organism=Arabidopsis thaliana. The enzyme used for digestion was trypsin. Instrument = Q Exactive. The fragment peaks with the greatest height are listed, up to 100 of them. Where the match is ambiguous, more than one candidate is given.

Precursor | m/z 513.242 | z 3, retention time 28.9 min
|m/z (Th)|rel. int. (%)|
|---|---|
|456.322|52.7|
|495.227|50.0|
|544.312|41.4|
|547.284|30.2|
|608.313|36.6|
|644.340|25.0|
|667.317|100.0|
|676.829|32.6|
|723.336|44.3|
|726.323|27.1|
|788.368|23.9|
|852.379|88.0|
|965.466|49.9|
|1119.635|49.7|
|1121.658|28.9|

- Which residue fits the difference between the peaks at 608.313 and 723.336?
  They sit 115.023 apart, and that matches aspartate (D) (residue mass 115.027).

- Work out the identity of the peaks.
  495.227	y4
608.313	y5 +L
723.336	y6 +D
852.379	y7 +E
965.466	y8 +L
547.284	y9^2 +K
544.312	y5-64
667.317	y11-18^2

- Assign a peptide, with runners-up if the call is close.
  DAEEKLEDLM(ox)SNK [secure, 99%]